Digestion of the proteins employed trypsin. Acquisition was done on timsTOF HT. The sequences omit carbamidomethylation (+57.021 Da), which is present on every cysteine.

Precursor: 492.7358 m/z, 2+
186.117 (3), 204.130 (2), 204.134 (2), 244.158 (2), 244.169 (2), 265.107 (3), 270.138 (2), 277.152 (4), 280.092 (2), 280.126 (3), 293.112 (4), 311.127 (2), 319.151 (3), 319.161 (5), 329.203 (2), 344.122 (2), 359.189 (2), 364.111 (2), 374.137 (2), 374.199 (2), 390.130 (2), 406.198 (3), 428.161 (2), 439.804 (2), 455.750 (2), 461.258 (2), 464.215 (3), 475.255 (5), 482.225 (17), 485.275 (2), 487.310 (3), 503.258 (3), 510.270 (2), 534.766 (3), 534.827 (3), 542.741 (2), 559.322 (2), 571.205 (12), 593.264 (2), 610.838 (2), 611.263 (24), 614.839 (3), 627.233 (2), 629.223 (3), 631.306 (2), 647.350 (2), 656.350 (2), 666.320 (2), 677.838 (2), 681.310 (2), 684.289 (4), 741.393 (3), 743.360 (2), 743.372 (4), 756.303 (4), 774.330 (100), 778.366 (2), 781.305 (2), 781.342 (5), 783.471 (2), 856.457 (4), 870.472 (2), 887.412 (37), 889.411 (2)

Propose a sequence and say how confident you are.
PIYEYDGK [99%]

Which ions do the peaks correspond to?
- y2, 204.134
- int. IY, 277.152
- int. YE, 293.112
- y3, 319.161
- int. IYE, 406.198
- y4-H2O, 464.215
- a4, 475.255
- y4, 482.225
- b4, 503.258
- int. YEYD, 571.205
- y5-H2O, 593.264
- y5, 611.263
- b5, 666.320
- y6, 774.330
- b6, 781.342
- y7, 887.412

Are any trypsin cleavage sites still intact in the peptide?
No.

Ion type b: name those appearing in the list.
b4, b5 and b6.

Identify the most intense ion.
At m/z 774.330 the ion is y6, which denotes the last 6 residues (YEYDGK), charge 1+.